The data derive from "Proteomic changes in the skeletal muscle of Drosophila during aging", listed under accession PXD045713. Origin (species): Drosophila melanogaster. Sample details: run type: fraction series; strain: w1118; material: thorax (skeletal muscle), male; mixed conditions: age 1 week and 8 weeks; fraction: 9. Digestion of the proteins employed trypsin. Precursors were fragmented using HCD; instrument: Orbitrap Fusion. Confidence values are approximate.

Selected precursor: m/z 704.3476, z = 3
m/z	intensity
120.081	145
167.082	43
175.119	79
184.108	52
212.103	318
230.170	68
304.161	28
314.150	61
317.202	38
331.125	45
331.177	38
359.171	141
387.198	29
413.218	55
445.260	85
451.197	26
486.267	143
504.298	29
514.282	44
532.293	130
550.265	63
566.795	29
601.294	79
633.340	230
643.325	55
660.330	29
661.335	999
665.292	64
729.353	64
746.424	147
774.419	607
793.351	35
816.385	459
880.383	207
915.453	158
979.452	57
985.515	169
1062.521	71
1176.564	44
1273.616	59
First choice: [TMT6plex]-SQSEIPNFVSQDVM[Oxidation]ER, high
PTMs: a TMT 6/10/11-plex tag on the N-terminus and oxidation on M14 | Formula: C86[13C]4H144N23[15N]O32S | Precursor mass error: +0.3 ppm | Matched intensity: 95% | Backbone bonds with an ion: 14 of 15 | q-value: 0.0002 | Protein: UPF0389 protein CG9231 (CG9231, Q9VW12) | Precursor neutral mass: 2110.021 Da
Labelled peaks:
b4	661.335
b5	774.419
y7-CH4SO	816.385
int. PN	212.103
a4	633.340
y7	880.383
b7	985.515
y8-CH4SO	915.453
a5	746.424
Imm-F	120.081
y4-CH4SO	486.267
int. PNF	359.171
b3	532.293
b2	445.260
y5-CH4SO	601.294
y1	175.119
y9-CH4SO	1062.521
cleaved tag	230.170
y5	665.292
y6-CH4SO	729.353
y4	550.265
y11-CH4SO	1273.616
y8	979.452
b4-H2O	643.325
int. PN-CO	184.108
int. SQD	331.125
y10-CH4SO	1176.564
b3-H2O	514.282
b1	317.202
y6	793.351
y3-CH4SO	387.198
a3	504.298
y2	304.161
y3	451.197